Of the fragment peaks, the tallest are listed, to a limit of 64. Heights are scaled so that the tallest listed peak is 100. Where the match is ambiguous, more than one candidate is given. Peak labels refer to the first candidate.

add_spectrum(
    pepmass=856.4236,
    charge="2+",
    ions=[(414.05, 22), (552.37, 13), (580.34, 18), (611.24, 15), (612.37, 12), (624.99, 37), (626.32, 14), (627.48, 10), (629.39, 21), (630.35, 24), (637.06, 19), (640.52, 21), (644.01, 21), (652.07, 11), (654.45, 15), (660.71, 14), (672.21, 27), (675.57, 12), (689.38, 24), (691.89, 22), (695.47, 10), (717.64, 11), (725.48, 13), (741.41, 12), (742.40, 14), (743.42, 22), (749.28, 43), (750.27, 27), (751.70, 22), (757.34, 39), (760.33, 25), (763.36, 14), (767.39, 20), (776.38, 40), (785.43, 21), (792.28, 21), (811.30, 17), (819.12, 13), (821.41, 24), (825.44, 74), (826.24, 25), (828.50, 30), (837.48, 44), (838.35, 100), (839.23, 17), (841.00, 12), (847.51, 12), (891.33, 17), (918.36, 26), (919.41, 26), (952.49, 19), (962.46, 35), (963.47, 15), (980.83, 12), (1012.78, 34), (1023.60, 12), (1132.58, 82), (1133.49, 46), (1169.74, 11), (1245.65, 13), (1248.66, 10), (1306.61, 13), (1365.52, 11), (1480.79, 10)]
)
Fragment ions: 689.38: y7, 760.33: y8, 891.33: y9, 962.46: y10, 1132.58: y12, 1245.65: y13, 691.89: y14^2, 749.28: y15^2, 580.34: b5, 821.41: b8, 952.49: b9, 1023.60: b10, 1480.79: b15, 742.40: y8-18, 847.51: precursor-18^2, 963.47: y10 iso1, 1133.49: y12 iso1
Call: VDDHIGIAMAGLTADGR
Confidence: 0.99
Modified residues: none; Theoretical neutral mass: 1710.8359 Da; Matched intensity: 29%; Bond coverage: 9 of 16; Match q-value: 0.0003; Protein match: Proteasome subunit alpha type (KP509_06G076500, A0A8T2UHY3); Protein's organism: Ceratopteris richardii; Neutral mass: 1710.833 Da; Residues the ladder does not order: V1-D2, G6-I7, G11-D15, G16-R17

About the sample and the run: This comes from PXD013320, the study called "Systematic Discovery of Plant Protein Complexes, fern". The sample originates from Ceratopteris richardii. The sample: run type: fraction series; material: frond extract; extract: native extract, size exclusion chromatography. Digestion was done with trypsin. The data come from Orbitrap Fusion. MS2 resolution: low (0.5 m/z tolerance).